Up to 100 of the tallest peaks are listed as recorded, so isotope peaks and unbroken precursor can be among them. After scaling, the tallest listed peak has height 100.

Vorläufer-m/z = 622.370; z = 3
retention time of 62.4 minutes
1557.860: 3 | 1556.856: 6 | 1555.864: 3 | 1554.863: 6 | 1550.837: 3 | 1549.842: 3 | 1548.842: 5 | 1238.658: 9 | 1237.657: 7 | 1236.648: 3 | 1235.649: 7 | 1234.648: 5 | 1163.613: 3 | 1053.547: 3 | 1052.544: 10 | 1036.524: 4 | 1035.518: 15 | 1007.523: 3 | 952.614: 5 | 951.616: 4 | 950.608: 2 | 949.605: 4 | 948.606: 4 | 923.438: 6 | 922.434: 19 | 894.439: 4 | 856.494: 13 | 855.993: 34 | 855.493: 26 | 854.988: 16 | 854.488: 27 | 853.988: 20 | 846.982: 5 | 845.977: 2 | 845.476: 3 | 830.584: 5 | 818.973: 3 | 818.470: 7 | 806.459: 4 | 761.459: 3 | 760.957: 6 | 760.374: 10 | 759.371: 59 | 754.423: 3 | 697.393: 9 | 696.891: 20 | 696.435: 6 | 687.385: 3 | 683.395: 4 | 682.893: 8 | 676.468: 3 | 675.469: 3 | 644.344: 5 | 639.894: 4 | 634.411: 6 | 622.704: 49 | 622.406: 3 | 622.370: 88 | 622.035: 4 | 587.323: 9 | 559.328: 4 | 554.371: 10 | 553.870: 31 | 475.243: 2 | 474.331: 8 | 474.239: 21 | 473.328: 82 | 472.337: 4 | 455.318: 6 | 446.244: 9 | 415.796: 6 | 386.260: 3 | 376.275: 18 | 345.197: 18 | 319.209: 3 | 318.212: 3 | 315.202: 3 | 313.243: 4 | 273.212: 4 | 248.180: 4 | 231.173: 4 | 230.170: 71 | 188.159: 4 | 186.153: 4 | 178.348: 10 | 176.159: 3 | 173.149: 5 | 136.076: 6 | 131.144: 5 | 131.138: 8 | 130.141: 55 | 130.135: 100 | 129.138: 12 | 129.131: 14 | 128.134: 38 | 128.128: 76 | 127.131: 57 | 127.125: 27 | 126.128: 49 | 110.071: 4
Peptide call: [TMT6plex]-DELGDYLK[TMT6plex]PK[TMT6plex]
Confidence: very high
PTMs: a TMT 6/10/11-plex tag on the N-terminus, a TMT 6/10/11-plex tag on K8 and a TMT 6/10/11-plex tag on K10
Molecular formula: C77[13C]12H144N15[15N]3O24
Intensity explained: 76%
Bond coverage: 9 of 9
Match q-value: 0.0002
Organism: Homo sapiens
Neutral mass: 1864.088 Da
Order not fixed by the main ion series: none
Ion assignments: 376.275 (y1), 473.328 (y2), 830.584 (y3), 415.796 (y3^2), 472.337 (y4^2), 553.870 (y5^2), 639.894 (y7^2), 696.435 (y8^2), 760.957 (y9^2), 345.197 (b1), 474.239 (b2), 587.323 (b3), 644.344 (b4), 759.371 (b5), 922.434 (b6), 1035.518 (b7), 696.891 (b8^2), 455.318 (y2-18), 446.244 (a2), 559.328 (a3), 894.439 (a6), 1007.523 (a7), 622.370 (precursor^3), 634.411 (YLK[TMT6plex] internal), 136.076 (Imm-Y), 230.170 (whole tag), 126.128 (tag reporter), 127.125 (tag reporter), 127.131 (tag reporter), 128.128 (tag reporter), 128.134 (tag reporter), 129.131 (tag reporter), 129.138 (tag reporter), 130.135 (tag reporter), 130.141 (tag reporter), 131.138 (tag reporter), 131.144 (tag reporter), 231.173 (whole tag M+1), 474.331 (y2 M+1), 475.243 (b2 M+1), 554.371 (y5^2 M+1), 622.704 (precursor^3 M+1), 697.393 (b8^2 M+1), 760.374 (b5 M+1), 761.459 (y9^2 M+1), 923.438 (b6 M+1), 1036.524 (b7 M+1)

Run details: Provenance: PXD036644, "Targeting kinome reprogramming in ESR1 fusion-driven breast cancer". The study covers Homo sapiens and Mus musculus. Conditions of this sample: material: patient-derived xenograft tumor; clinical group: ER-positive breast cancer; fraction: 04. Proteins were proteolysed with trypsin. Instrument used: LTQ Orbitrap. Fragmentation used: HCD.